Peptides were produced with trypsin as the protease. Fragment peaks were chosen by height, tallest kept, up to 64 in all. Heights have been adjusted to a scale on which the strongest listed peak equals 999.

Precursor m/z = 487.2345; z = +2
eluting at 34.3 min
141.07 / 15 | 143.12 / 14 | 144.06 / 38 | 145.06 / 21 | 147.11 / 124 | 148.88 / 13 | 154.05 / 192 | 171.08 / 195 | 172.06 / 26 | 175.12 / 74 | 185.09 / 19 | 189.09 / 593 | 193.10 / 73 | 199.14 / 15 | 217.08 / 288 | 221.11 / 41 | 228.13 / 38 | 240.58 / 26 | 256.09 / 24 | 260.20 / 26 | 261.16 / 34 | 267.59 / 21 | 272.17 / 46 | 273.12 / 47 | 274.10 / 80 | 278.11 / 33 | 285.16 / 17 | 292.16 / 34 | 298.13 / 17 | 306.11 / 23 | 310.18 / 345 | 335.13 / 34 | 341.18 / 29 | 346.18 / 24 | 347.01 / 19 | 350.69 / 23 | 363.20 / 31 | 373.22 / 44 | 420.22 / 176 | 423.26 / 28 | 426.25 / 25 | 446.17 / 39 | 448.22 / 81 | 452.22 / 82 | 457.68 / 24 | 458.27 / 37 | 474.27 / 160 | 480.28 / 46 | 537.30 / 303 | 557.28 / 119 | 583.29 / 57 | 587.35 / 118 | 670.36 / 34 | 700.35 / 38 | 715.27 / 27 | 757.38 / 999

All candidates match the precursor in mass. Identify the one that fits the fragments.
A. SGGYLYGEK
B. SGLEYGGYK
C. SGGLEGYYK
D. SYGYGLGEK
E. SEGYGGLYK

Final answer: E, SEGYGGLYK. Compare the matched b and y ions: 2 for A, 3 for B, 3 for C, 1 for D and 9 for E.

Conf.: very strong
Fragment matches:
m/z 147.11: y1+
m/z 310.18: y2+
m/z 423.26: y3+
m/z 480.28: y4+
m/z 537.30: y5+
m/z 350.69: y6++
m/z 757.38: y7+
m/z 217.08: b2+
m/z 274.10: b3+
m/z 292.16: y2-H2O+
m/z 256.09: b3-H2O+
m/z 189.09: a2+
m/z 228.13: int. GGL
m/z 278.11: int. GYG
m/z 335.13: int. GYGG